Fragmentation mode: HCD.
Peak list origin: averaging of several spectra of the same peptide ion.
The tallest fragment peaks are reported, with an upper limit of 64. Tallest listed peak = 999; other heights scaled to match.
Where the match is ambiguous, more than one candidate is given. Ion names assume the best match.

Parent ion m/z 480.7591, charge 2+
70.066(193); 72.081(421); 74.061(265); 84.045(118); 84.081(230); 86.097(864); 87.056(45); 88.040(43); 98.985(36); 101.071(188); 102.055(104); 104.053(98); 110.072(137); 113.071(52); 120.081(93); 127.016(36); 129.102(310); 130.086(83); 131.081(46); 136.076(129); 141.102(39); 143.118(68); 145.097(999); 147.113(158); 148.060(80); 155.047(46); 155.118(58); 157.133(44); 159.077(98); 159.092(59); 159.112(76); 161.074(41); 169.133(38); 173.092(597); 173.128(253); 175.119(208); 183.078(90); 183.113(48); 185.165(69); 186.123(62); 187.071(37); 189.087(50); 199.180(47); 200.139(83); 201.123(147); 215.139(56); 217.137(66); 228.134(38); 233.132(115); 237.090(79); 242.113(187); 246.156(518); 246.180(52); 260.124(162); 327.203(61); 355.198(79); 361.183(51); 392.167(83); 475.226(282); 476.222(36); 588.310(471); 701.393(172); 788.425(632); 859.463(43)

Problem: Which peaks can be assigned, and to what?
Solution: y1+ (175.119); y2+ (246.156); y3+ (361.183); y4+ (475.226); y5+ (588.310); y6+ (701.393); y7+ (788.425); y8+ (859.463); b2+ (173.092); b3+ (260.124); b3-H2O+ (242.113); b4-H2O+ (355.198); a1+ (74.061); a2+ (145.097); int AS-CO (131.081); int AS (159.077); int SL-CO (173.128); int SL-H2O (183.113); int DA (187.071); int IN-CO (200.139); int SL (201.123); int IN (228.134); immonium L/I (86.097); immonium N (87.056); immonium D (88.040); y4+ 13C (476.222)

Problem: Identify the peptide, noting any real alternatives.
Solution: TASLINDAR
Confidence in the match: 0.99
Other possibilities: -

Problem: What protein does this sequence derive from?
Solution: 2',3'-cyclic-nucleotide 2'-phosphodiesterase/3'-nucleotidase (cpdB, P08331), residues 55 to 63.

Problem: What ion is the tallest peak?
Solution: The annotation at m/z 145.097 is a2+, which stands for the first 2 residues (TA), charge 1+, minus CO.

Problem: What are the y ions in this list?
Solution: y1, y2, y3, y4, y5, y6, y7 and y8.